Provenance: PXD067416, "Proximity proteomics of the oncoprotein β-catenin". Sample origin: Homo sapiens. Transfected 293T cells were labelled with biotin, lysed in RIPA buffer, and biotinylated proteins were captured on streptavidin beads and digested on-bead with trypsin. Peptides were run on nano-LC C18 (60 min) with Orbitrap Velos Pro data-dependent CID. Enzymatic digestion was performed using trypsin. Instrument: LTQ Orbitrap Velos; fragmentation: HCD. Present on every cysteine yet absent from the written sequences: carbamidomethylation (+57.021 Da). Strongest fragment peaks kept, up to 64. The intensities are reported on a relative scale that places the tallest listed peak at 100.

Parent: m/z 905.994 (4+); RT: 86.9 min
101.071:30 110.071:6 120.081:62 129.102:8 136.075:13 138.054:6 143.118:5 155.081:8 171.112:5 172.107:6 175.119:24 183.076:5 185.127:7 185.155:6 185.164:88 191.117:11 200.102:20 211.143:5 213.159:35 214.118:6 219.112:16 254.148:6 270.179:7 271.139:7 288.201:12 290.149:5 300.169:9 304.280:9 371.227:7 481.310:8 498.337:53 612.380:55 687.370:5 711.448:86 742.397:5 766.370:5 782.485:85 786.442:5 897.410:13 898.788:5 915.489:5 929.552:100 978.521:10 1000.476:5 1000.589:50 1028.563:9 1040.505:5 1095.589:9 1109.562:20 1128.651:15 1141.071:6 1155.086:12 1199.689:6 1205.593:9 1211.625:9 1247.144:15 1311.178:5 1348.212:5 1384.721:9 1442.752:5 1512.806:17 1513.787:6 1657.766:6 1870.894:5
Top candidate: VIGTLEEVHMPQNGINHPGITALAQAFAVNPLLR - probable
Formula: C162H262N46O46S | From protein: Ran GTPase-activating protein 1 (RANGAP1, P46060) | Location: 206-239 | Precursor neutral mass: 3619.947 Da
Fragment assignments: 175.119 [y1] | 288.201 [y2] | 498.337 [y4] | 612.380 [y5] | 711.448 [y6] | 782.485 [y7] | 929.552 [y8] | 1000.589 [y9] | 1128.651 [y10] | 1199.689 [y11] | 213.159 [b2] | 270.179 [b3] | 371.227 [b4] | 742.397 [b7] | 978.521 [b9] | 1109.562 [b10] | 1155.086 [b22 2+] | 1211.625 [b23 2+] | 1247.144 [b24 2+] | 1311.178 [b25 2+] | 481.310 [y4-NH3] | 185.164 [a2] | 143.118 [int(IG-CO)] | 155.081 [int(PG)] | 171.112 [int(IG)] | 172.107 [int(AQ-CO)] | 185.127 [int(AL)] | 191.117 [int(AF-CO)] | 200.102 [int(AQ)] | 211.143 [int(PL)] | 214.118 [int(VN)] | 219.112 [int(AF)] | 271.139 [int(AQA)] | 290.149 [int(AFA)] | 101.071 [imm. Q] | 110.071 [imm. H] | 120.081 [imm. F]